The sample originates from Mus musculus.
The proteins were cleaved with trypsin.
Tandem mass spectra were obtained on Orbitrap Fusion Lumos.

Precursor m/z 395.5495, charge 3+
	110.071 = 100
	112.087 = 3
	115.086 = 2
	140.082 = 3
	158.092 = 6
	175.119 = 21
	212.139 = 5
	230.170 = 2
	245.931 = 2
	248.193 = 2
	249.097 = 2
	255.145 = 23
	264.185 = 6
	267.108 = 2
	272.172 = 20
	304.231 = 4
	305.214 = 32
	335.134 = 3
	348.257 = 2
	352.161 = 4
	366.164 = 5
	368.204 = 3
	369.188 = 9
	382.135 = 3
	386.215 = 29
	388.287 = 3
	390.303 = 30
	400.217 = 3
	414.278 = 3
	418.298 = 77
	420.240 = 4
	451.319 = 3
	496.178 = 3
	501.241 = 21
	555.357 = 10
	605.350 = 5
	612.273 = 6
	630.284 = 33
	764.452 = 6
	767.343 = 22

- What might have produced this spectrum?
  [+304.2071]-LHEN[+0.9840]NPR
How sure: 99%
Not ruled out: none

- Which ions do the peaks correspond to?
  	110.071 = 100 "imm H"
	112.087 = 3 "imm R-NH3"
	115.086 = 2 "none"
	140.082 = 3 "none"
	158.092 = 6 "y1-NH3"
	175.119 = 21 "y1"
	212.139 = 5 "none"
	230.170 = 2 "none"
	245.931 = 2 "none"
	248.193 = 2 "none"
	249.097 = 2 "HE-H2O internal"
	255.145 = 23 "y2-NH3"
	264.185 = 6 "none"
	267.108 = 2 "HE internal"
	272.172 = 20 "y2"
	304.231 = 4 "none"
	305.214 = 32 "intact tag"
	335.134 = 3 "none"
	348.257 = 2 "none"
	352.161 = 4 "none"
	366.164 = 5 "none"
	368.204 = 3 "y3-H2O"
	369.188 = 9 "y3-NH3"
	382.135 = 3 "HEN[+0.9840] internal"
	386.215 = 29 "y3"
	388.287 = 3 "none"
	390.303 = 30 "a1"
	400.217 = 3 "b4^2"
	414.278 = 3 "none"
	418.298 = 77 "b1"
	420.240 = 4 "none"
	451.319 = 3 "none"
	496.178 = 3 "HEN[+0.9840]N internal"
	501.241 = 21 "y4"
	555.357 = 10 "b2"
	605.350 = 5 "none"
	612.273 = 6 "y5-H2O"
	630.284 = 33 "y5"
	764.452 = 6 "none"
	767.343 = 22 "y6"